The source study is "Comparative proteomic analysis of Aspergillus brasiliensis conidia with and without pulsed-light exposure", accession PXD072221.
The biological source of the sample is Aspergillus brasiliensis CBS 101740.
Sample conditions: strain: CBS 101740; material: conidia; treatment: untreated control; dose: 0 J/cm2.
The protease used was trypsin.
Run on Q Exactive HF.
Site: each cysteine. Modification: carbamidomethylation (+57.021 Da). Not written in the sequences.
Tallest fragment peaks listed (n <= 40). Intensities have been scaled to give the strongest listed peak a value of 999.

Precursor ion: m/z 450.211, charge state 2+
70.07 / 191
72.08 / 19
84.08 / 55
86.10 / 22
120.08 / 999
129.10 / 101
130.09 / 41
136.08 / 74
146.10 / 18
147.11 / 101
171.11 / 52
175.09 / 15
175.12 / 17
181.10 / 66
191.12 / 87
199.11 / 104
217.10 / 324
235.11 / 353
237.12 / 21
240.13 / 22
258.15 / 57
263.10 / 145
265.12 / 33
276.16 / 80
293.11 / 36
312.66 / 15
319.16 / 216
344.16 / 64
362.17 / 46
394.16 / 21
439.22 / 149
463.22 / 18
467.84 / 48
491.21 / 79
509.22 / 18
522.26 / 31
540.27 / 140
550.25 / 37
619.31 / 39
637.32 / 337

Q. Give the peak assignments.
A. y1 = 147.11 | y2 = 276.16 | y3 = 439.22 | y4 = 540.27 | y5 = 637.32 | y5 2+ = 319.16 | b2 = 263.10 | y1-H2O = 129.10 | y1-NH3 = 130.09 | y2-H2O = 258.15 | y4-H2O = 522.26 | y5-H2O = 619.31 | a2 = 235.11 | int PT-CO = 171.11 | int PT-H2O = 181.10 | int PT = 199.11 | int TY-CO = 237.12 | int TY = 265.12 | int YE = 293.11 | int PTY-H2O = 344.16 | int PTY = 362.17 | int TYE = 394.16 | int PTYE = 491.21 | imm(P) = 70.07 | imm(K-NH3) = 84.08 | imm(F) = 120.08 | imm(Y) = 136.08

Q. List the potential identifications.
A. FDPTYEK
Chance of being right: 0.99
Alternative assignments: nothing close

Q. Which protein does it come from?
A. Catalase-peroxidase (katG, A0A1L9UU10), residues 398 to 404.

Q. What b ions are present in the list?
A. b2.

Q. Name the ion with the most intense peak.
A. It is imm(F) at m/z 120.08: the immonium ion of phenylalanine.

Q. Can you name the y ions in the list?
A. y1, y2, y3, y4 and y5.